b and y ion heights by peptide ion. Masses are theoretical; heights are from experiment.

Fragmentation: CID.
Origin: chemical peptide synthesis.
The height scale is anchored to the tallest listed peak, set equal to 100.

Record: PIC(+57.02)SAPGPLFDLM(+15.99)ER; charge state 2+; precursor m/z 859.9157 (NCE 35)
371.175; I=6 <b3>
451.197; I=2 <y3>
458.207; I=3 <b4>
470.234; I=1 <y7^2>
518.760; I=2 <y8^2>
529.244; I=14 <b5>
564.281; I=5 <y4>
595.797; I=6 <y10^2>
626.297; I=3 <b6>
631.316; I=6 <y11^2>
674.832; I=2 <y12^2>
679.308; I=5 <y5>
683.318; I=4 <b7>
754.847; I=10 <y13^2>
780.371; I=2 <b8>
811.389; I=3 <y14^2>
826.376; I=5 <y6>
893.455; I=2 <b9>
939.460; I=1 <y7>
1036.513; I=5 <y8>
1040.523; I=4 <b10>
1093.535; I=5 <y9>
1155.550; I=4 <b11>
1190.587; I=100 <y10>
1261.625; I=4 <y11>
1348.657; I=4 <y12>
1508.687; I=2 <y13>
1544.712; I=3 <b14>

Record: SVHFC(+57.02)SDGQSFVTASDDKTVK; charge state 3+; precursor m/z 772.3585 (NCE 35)
324.167; I=12 <b3>
347.229; I=4 <y3>
432.227; I=4 <y8^2>
445.677; I=2 <b8^2>
471.235; I=10 <b4>
475.324; I=12 <y4>
482.751; I=13 <y9^2>
509.706; I=2 <b9^2>
532.285; I=8 <y10^2>
553.222; I=10 <b10^2>
590.351; I=10 <y5>
605.819; I=6 <y11^2>
626.756; I=8 <b11^2>
631.266; I=8 <b5>
649.335; I=8 <y12^2>
676.290; I=8 <b12^2>
705.378; I=13 <y6>
713.365; I=2 <y13^2>
718.298; I=8 <b6>
726.814; I=12 <b13^2>
741.875; I=15 <y14^2>
762.333; I=4 <b14^2>
792.410; I=31 <y7>
799.389; I=4 <y15^2>
833.325; I=12 <b7>
842.905; I=19 <y16^2>
863.447; I=33 <y8>
890.346; I=4 <b8>
920.876; I=6 <b17^2>
922.920; I=52 <y17^2>
964.495; I=77 <y9>
984.923; I=2 <b18^2>
996.454; I=100 <y18^2>
1018.405; I=13 <b9>
1035.447; I=8 <b19^2>
1063.563; I=27 <y10>
1064.984; I=19 <y19^2>
1084.981; I=6 <b20^2>
1105.437; I=12 <b10>
1210.631; I=6 <y11>
1252.505; I=10 <b11>
1297.663; I=4 <y12>
1351.574; I=8 <b12>

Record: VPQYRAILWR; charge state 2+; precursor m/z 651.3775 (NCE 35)
197.128; I=2 <b2>
325.187; I=4 <b3>
361.198; I=23 <y2>
407.756; I=4 <y6^2>
414.740; I=4 <b7^2>
471.282; I=4 <b8^2>
474.282; I=34 <y3>
488.250; I=6 <b4>
489.288; I=23 <y7^2>
553.317; I=11 <y8^2>
564.322; I=9 <b9^2>
587.366; I=26 <y4>
601.843; I=89 <y9^2>
644.352; I=21 <b5>
658.404; I=51 <y5>
715.389; I=9 <b6>
814.505; I=4 <y6>
828.473; I=36 <b7>
941.557; I=72 <b8>
977.568; I=6 <y7>
1105.626; I=4 <y8>
1127.636; I=100 <b9>

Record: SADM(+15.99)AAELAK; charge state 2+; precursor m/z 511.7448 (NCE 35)
147.113; I=2 <y1>
159.076; I=5 <b2>
218.150; I=8 <y2>
274.103; I=7 <b3>
331.234; I=10 <y3>
375.197; I=4 <y7^2>
421.139; I=9 <b4>
432.710; I=100 <y8^2>
460.277; I=17 <y4>
468.229; I=15 <y9^2>
492.176; I=12 <b5>
531.314; I=24 <y5>
563.213; I=8 <b6>
602.351; I=29 <y6>
692.256; I=6 <b7>
749.386; I=17 <y7>
805.340; I=8 <b8>
864.413; I=42 <y8>
876.377; I=17 <b9>

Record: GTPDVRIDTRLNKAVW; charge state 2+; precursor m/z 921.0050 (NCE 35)
626.326; I=1 <b6>
686.396; I=2 <y11^2>
730.425; I=2 <y6>
733.907; I=4 <b13^2>
735.931; I=100 <y12^2>
739.410; I=2 <b7>
769.426; I=4 <b14^2>
818.960; I=14 <b15^2>
841.970; I=3 <y14^2>
854.437; I=42 <b8>
886.526; I=1 <y7>
987.573; I=48 <y8>
1102.600; I=2 <y9>
1215.684; I=2 <y10>

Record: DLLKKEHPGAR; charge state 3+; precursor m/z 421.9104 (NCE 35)
175.119; I=8 <y1>
200.619; I=91 <y4^2>
229.118; I=16 <b2>
235.652; I=2 <b4^2>
246.156; I=3 <y2>
269.148; I=6 <y5^2>
303.178; I=19 <y3>
333.670; I=4 <y6^2>
342.202; I=6 <b3>
364.221; I=5 <b6^2>
397.717; I=42 <y7^2>
400.230; I=100 <y4>
432.751; I=34 <b7^2>
461.764; I=41 <y8^2>
470.297; I=2 <b4>
481.277; I=8 <b8^2>
509.788; I=6 <b9^2>
518.307; I=53 <y9^2>
537.289; I=12 <y5>
545.306; I=6 <b10^2>
574.849; I=2 <y10^2>
598.392; I=2 <b5>
666.332; I=6 <y6>
727.435; I=2 <b6>
794.427; I=6 <y7>
864.494; I=11 <b7>

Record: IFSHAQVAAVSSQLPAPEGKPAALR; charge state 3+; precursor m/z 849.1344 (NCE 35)
328.216; I=1 <y6^2>
348.192; I=1 <b3>
356.727; I=2 <y7^2>
359.240; I=1 <y3>
427.730; I=3 <b8^2>
430.277; I=1 <y4>
463.248; I=6 <b9^2>
469.775; I=32 <y9^2>
485.251; I=4 <b4>
505.293; I=6 <y10^2>
512.782; I=6 <b10^2>
527.330; I=20 <y5>
553.819; I=41 <y11^2>
556.288; I=16 <b5>
599.814; I=4 <b12^2>
610.362; I=12 <y12^2>
655.425; I=15 <y6>
663.844; I=7 <b13^2>
674.391; I=4 <y13^2>
684.346; I=16 <b6>
712.446; I=17 <y7>
717.907; I=8 <y14^2>
720.386; I=24 <b14^2>
761.423; I=16 <y15^2>
768.912; I=6 <b15^2>
783.415; I=20 <b7>
804.431; I=16 <b16^2>
810.957; I=12 <y16^2>
841.489; I=4 <y8>
854.452; I=3 <b8>
881.994; I=27 <y18^2>
917.478; I=4 <b18^2>
925.489; I=16 <b9>
931.528; I=17 <y19^2>
938.542; I=37 <y9>
945.989; I=3 <b19^2>
995.558; I=28 <y20^2>
1009.579; I=10 <y10>
1024.557; I=22 <b10>
1031.076; I=35 <y21^2>
1058.563; I=3 <b21^2>
1094.081; I=6 <b22^2>
1099.606; I=10 <y22^2>
1106.632; I=100 <y11>
1111.589; I=7 <b11>
1129.600; I=4 <b23^2>
1143.122; I=27 <y23^2>
1186.142; I=2 <b24^2>
1198.621; I=3 <b12>
1216.656; I=4 <y24^2>
1219.716; I=8 <y12>
1326.680; I=6 <b13>
1347.774; I=2 <y13>
1434.806; I=1 <y14>
1439.764; I=17 <b14>
1607.854; I=2 <b16>

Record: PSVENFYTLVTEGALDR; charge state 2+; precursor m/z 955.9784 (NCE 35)
290.146; I=2 <y2>
403.230; I=5 <y3>
413.203; I=10 <b4>
474.267; I=5 <y4>
527.246; I=6 <b5>
531.289; I=27 <y5>
660.331; I=20 <y6>
674.314; I=11 <b6>
749.880; I=1 <y13^2>
761.379; I=93 <y7>
837.378; I=9 <b7>
860.447; I=69 <y8>
863.936; I=2 <y15^2>
938.425; I=11 <b8>
973.531; I=41 <y9>
1051.510; I=12 <b9>
1074.579; I=76 <y10>
1150.578; I=24 <b10>
1237.642; I=100 <y11>
1251.626; I=5 <b11>
1380.668; I=7 <b12>
1384.711; I=30 <y12>
1437.690; I=2 <b13>
1498.754; I=30 <y13>
1508.727; I=4 <b14>
1621.811; I=2 <b15>
1627.796; I=14 <y14>
1726.865; I=3 <y15>
1736.838; I=6 <b16>
1813.897; I=2 <y16>

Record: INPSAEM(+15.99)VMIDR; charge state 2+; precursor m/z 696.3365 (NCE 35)
228.134; I=2 <b2>
290.146; I=2 <y2>
403.230; I=3 <y3>
534.270; I=4 <y4>
582.773; I=100 <y10^2>
633.339; I=2 <y5>
639.794; I=5 <y11^2>
780.374; I=1 <y6>
858.403; I=3 <b8>
909.417; I=4 <y7>
980.454; I=3 <y8>
989.443; I=3 <b9>
1067.486; I=1 <y9>
1102.527; I=2 <b10>
1164.539; I=17 <y10>

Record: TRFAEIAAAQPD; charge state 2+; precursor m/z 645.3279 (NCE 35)
231.098; I=39 <y2>
359.156; I=5 <y3>
430.193; I=7 <y4>
466.253; I=9 <b9^2>
501.230; I=4 <y5>
530.283; I=11 <b10^2>
572.267; I=6 <y6>
578.809; I=4 <b11^2>
605.304; I=3 <b5>
685.352; I=2 <y7>
718.388; I=11 <b6>
789.425; I=11 <b7>
860.462; I=13 <b8>
931.500; I=20 <b9>
1059.558; I=100 <b10>

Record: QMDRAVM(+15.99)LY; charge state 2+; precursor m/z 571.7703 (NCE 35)
182.081; I=8 <y1>
260.106; I=2 <b2>
295.165; I=27 <y2>
375.133; I=1 <b3>
384.707; I=1 <y6^2>
424.691; I=56 <b7^2>
442.201; I=29 <y3>
481.233; I=100 <b8^2>
531.234; I=11 <b4>
541.269; I=4 <y4>
602.271; I=4 <b5>
701.340; I=27 <b6>
768.407; I=3 <y6>
848.375; I=30 <b7>
883.434; I=8 <y7>
961.459; I=8 <b8>

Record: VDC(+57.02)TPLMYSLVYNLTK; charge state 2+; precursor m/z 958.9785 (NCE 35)
361.245; I=2 <y3>
375.133; I=3 <b3>
475.287; I=12 <y4>
476.181; I=9 <b4>
638.351; I=31 <y5>
686.318; I=5 <b6>
721.392; I=11 <y12^2>
737.419; I=24 <y6>
817.358; I=17 <b7>
850.503; I=7 <y7>
851.931; I=16 <y14^2>
909.444; I=1 <y15^2>
937.535; I=37 <y8>
980.422; I=8 <b8>
1067.454; I=2 <b9>
1100.599; I=59 <y9>
1180.538; I=6 <b10>
1231.639; I=25 <y10>
1279.606; I=15 <b11>
1344.723; I=7 <y11>
1441.776; I=100 <y12>
1442.669; I=39 <b12>
1542.824; I=10 <y13>
1556.712; I=2 <b13>
1669.796; I=3 <b14>
1702.854; I=2 <y14>
1770.844; I=2 <b15>